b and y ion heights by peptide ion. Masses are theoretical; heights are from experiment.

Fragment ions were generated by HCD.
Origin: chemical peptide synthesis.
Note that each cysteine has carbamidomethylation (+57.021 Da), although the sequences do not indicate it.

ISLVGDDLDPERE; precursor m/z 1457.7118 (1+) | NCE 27
304.162 6 y2
530.257 100 y4
645.284 1 y5
758.368 14 y6
873.395 14 y7
928.462 2 b9
1310.659 4 b12

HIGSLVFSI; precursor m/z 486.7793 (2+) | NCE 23
110.071 1 imm(H)
132.102 27 y1
219.134 79 y2
251.150 5 b2
304.182 6 b6^2
366.202 20 y3
377.716 15 b7^2
395.204 1 b4
421.232 15 b8^2
465.271 1 y4
508.288 13 b5
607.356 100 b6
754.425 83 b7
841.457 34 b8

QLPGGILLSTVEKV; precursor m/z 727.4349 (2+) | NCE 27
118.086 1 y1
242.150 24 b2
246.181 5 y2
339.203 1 b3
375.224 3 y3
453.246 1 b5
474.292 1 y4
566.330 1 b6
575.340 2 y5
606.864 100 y12^2
662.372 10 y6
663.406 4 y13^2
668.895 1 b13^2
679.414 1 b7
775.456 7 y7
792.498 1 b8
888.540 10 y8
1001.624 1 y9
1058.646 2 y10
1115.667 4 y11
1208.688 1 b12
1212.720 54 y12
1325.804 1 y13

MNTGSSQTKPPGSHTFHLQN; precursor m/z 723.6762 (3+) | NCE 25
246.091 60 b2
261.119 12 y2
347.138 14 b3
617.802 58 y11^2
706.282 29 b7
732.373 12 y13^2
759.378 9 y6
839.918 34 y15^2
883.434 27 y16^2
898.413 9 b17^2
911.945 69 y17^2
935.425 9 b9
954.955 40 b18^2
962.469 100 y18^2
1018.984 8 b19^2
1019.490 63 y19^2
1234.596 9 y11